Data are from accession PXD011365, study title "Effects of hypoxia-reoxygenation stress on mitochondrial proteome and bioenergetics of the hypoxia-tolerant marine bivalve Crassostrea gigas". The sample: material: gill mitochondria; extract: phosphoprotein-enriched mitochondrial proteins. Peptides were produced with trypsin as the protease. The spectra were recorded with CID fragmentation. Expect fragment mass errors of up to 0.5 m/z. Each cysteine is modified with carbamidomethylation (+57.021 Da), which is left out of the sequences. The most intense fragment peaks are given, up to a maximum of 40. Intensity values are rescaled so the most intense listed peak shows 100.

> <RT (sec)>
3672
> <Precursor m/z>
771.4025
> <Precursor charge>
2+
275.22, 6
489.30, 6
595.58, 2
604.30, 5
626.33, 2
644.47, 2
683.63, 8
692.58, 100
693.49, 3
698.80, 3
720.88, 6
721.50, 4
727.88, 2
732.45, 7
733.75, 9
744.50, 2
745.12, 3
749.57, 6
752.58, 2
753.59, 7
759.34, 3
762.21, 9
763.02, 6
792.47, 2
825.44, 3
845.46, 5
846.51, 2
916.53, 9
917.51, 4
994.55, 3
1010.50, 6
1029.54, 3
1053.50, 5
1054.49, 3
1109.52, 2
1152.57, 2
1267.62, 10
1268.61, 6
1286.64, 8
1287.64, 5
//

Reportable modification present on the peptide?
None.

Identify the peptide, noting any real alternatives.
TGPPCIALKDVDGAK (prob. 99%)

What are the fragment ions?
275.22 -> y3, 489.30 -> y5, 604.30 -> y6, 626.33 -> b6, 683.63 -> y13-H2O^2+, 692.58 -> y13^2+, 720.88 -> y14^2+, 732.45 -> y7, 762.21 -> p-H2O^2+, 792.47 -> b8-H2O, 845.46 -> y8, 846.51 -> y8 isotope, 916.53 -> y9, 917.51 -> y9 isotope, 1029.54 -> y10, 1053.50 -> b10, 1054.49 -> b10 isotope, 1152.57 -> b11, 1267.62 -> b12, 1286.64 -> y12, 1287.64 -> y12 isotope

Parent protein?
Protein disulfide-isomerase (CGI_10026048, K1Q6X5), residues 128 to 142 (other genes whose proteins hold it: 5).

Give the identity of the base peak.
The signal at m/z 692.58 is annotated y13^2+: the last 13 residues (PPCIALKDVDGAK), charge 2+.

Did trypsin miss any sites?
1 found, after K9.

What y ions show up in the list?
y3, y5, y6, y7, y8, y9, y10, y12, y13 and y14.